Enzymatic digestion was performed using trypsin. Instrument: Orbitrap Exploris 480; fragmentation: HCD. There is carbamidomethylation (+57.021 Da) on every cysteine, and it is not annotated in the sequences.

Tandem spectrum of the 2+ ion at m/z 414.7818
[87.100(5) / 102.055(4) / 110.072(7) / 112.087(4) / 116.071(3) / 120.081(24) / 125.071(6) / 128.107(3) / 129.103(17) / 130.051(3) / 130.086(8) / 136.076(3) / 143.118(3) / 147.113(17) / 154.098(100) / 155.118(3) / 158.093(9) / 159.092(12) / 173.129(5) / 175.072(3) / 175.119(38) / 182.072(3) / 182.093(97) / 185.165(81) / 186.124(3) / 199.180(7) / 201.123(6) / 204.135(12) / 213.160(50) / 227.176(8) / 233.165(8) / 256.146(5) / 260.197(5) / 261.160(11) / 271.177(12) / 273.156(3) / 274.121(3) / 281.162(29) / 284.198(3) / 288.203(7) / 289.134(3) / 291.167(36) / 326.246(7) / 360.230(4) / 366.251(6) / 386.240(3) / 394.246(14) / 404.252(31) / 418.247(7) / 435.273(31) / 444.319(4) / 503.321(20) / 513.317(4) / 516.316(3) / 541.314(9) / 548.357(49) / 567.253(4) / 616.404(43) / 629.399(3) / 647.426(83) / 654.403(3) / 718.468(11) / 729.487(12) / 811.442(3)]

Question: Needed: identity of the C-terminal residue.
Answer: K, that is, lysine.

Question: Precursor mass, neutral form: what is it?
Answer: First m/z − 1.00728, then × 2: 827.549 Da.

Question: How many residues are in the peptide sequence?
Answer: A total of 8 residues.

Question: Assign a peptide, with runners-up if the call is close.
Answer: VLLVLSGK
Est. probability: 99%
Alternatives: none in contention

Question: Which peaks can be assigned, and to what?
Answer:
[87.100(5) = unknown / 102.055(4) = unknown / 110.072(7) = unknown / 112.087(4) = unknown / 116.071(3) = unknown / 120.081(24) = unknown / 125.071(6) = unknown / 128.107(3) = unknown / 129.103(17) = y1-H2O / 130.051(3) = unknown / 130.086(8) = y1-NH3 / 136.076(3) = unknown / 143.118(3) = unknown / 147.113(17) = y1 / 154.098(100) = unknown / 155.118(3) = unknown / 158.093(9) = unknown / 159.092(12) = unknown / 173.129(5) = unknown / 175.072(3) = unknown / 175.119(38) = unknown / 182.072(3) = unknown / 182.093(97) = unknown / 185.165(81) = a2 / 186.124(3) = y2-H2O / 199.180(7) = unknown / 201.123(6) = unknown / 204.135(12) = y2 / 213.160(50) = b2 / 227.176(8) = unknown / 233.165(8) = unknown / 256.146(5) = unknown / 260.197(5) = unknown / 261.160(11) = unknown / 271.177(12) = unknown / 273.156(3) = y3-H2O / 274.121(3) = unknown / 281.162(29) = unknown / 284.198(3) = unknown / 288.203(7) = unknown / 289.134(3) = unknown / 291.167(36) = y3 / 326.246(7) = b3 / 360.230(4) = unknown / 366.251(6) = unknown / 386.240(3) = y4-H2O / 394.246(14) = unknown / 404.252(31) = y4 / 418.247(7) = unknown / 435.273(31) = unknown / 444.319(4) = unknown / 503.321(20) = y5 / 513.317(4) = unknown / 516.316(3) = unknown / 541.314(9) = unknown / 548.357(49) = unknown / 567.253(4) = unknown / 616.404(43) = y6 / 629.399(3) = unknown / 647.426(83) = unknown / 654.403(3) = unknown / 718.468(11) = unknown / 729.487(12) = y7 / 811.442(3) = unknown]

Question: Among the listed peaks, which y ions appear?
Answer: y1, y2, y3, y4, y5, y6 and y7.

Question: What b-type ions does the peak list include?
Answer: b2 and b3.

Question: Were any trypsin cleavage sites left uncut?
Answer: No site was missed.

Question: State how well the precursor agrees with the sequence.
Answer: The m/z calculates to 414.7813, so the error is +1.2 ppm.